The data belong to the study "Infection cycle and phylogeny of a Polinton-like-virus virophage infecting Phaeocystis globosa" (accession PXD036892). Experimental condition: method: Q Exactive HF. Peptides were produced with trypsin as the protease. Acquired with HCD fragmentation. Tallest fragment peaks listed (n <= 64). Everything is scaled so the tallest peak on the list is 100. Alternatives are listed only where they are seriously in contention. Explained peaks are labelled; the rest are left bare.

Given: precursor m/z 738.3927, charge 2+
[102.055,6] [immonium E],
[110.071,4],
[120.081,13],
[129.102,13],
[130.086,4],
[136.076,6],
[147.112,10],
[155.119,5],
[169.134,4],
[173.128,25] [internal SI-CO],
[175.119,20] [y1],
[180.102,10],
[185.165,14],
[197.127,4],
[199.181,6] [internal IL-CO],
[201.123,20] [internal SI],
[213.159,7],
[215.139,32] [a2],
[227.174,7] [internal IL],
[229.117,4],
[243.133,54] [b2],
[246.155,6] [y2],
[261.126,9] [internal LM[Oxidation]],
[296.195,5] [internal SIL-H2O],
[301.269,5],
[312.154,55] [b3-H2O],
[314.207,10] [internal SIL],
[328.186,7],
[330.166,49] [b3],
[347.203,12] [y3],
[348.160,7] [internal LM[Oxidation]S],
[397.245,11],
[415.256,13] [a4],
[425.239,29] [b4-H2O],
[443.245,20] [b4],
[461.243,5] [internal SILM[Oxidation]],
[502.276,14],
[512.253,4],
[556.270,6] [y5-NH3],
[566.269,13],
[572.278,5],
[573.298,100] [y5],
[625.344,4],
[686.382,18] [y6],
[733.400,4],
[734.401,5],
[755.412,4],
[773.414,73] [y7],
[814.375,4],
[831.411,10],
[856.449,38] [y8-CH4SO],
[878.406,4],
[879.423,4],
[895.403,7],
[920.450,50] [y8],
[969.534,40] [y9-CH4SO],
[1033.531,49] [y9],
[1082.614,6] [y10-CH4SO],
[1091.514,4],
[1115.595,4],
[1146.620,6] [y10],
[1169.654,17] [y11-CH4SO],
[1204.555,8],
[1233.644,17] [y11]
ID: IESILM[Oxidation]SLPETAR, 0.99
PTMs: oxidation on M6
Chemical formula: C63H110N16O22S
Monoisotopic mass: 1474.7701 Da
Precursor mass error: +0.5 ppm
Share of listed intensity explained: 79%
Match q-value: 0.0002
Order not fixed by the main ion series: I1-E2, P9-E10